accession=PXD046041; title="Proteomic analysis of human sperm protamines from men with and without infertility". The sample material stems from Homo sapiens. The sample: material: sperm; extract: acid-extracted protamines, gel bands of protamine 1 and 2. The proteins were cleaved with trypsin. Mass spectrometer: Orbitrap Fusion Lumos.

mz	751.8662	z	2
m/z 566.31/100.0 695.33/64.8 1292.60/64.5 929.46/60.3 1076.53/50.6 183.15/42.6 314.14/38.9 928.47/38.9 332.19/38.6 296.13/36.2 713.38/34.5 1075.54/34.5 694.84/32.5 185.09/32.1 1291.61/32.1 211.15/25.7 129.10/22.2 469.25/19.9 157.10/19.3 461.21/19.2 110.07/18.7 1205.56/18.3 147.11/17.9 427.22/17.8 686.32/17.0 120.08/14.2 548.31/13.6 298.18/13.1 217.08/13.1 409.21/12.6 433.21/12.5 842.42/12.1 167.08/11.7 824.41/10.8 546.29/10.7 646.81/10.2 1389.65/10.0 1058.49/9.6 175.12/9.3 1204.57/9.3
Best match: LPSEFSQ[+0.9840]FPHGQK [near certain]
Modified residues: deamidation on Q7
Elemental formula: C69H99N17O21
Calculated mass: 1501.7201 Da
Mass error: -1.5 ppm
Matched intensity: 80%
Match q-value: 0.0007
From protein: Semenogelin-1 (SEMG1, P04279)
Organism: Homo sapiens
Neutral mass: 1501.718 Da
Order not shown by the fragments: G11-Q12
What each peak is: {"y_1": 147.11, "y_3": 332.19, "y_4": 469.25, "y_5": 566.31, "y_6": 713.38, "y_7": 842.42, "y_8": 929.46, "y_9": 1076.53, "y_10": 1205.56, "y_11": 1292.60, "y_11^2+": 646.81, "y_12": 1389.65, "y_12^2+": 695.33, "b_2": 211.15, "b_3": 298.18, "b_4": 427.22, "y_1-18": 129.10, "y_12-18^2+": 686.32, "b_4-18": 409.21, "a_2": 183.15, "internal PS-28": 157.10, "internal PS-18": 167.08, "internal PS": 185.09, "internal SE": 217.08, "internal PSE-18": 296.13, "internal PSE": 314.14, "internal PSEF": 461.21, "immonium H": 110.07, "immonium F": 120.08}